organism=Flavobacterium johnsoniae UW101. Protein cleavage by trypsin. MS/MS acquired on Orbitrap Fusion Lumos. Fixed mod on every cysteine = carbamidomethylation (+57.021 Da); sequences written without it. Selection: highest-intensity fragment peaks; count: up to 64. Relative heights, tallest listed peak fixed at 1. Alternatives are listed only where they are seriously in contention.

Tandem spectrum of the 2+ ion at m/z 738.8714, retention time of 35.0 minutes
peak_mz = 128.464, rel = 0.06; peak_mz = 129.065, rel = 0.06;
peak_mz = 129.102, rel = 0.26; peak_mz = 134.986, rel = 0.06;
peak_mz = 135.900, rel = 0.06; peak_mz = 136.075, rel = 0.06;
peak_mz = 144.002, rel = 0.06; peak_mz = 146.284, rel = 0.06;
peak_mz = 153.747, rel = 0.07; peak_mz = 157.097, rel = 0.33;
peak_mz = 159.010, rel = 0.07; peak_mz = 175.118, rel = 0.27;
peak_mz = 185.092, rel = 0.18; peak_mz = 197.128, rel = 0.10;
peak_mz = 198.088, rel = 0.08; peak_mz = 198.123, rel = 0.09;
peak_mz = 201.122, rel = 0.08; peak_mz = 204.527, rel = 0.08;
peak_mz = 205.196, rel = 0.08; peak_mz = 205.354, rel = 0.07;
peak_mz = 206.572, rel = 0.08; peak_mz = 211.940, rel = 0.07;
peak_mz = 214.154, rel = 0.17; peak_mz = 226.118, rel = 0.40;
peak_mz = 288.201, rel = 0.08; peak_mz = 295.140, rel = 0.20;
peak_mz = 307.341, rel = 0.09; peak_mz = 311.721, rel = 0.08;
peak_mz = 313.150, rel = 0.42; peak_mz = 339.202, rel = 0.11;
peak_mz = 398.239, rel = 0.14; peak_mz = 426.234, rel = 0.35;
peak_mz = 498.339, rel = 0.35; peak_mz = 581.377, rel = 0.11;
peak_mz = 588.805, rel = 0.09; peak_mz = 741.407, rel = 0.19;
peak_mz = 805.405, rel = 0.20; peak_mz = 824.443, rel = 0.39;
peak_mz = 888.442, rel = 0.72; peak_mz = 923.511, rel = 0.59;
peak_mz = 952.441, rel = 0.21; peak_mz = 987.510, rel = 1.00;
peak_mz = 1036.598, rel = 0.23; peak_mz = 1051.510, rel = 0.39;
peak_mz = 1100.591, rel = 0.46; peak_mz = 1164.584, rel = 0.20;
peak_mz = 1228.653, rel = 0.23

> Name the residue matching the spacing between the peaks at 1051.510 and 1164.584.
Gap of 113.074 observed, consistent with residue mass 113.084 for leucine or isoleucine (L/I).

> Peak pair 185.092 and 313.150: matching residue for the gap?
The gap equals 128.058 and corresponds to glutamine (Q), which has a residue mass of 128.059.

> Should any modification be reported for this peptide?
Affirmative: oxidation on M6 and oxidation on M8.

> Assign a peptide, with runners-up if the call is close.
1. SPQIVM[Oxidation]CM[Oxidation]PLLR [confident, 99%]

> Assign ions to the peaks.
a2 (157.097) | y1 (175.118) | b2 (185.092) | y2 (288.201) | b3-H2O (295.140) | b3 (313.150) | internal PQI (339.202) | a4 (398.239) | b4 (426.234) | y4 (498.339) | y5-CH4SO (581.377) | y6-CH4SO (741.407) | y6 (805.405) | y7-CH4SO (888.442) | y7 (952.441) | y8-CH4SO (987.510) | y8 (1051.510) | y9-CH4SO (1100.591) | y9 (1164.584) | y10-CH4SO (1228.653)

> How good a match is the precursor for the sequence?
The calculated m/z comes out at 738.8722, for an error of -1.1 ppm.

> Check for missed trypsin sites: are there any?
None were missed.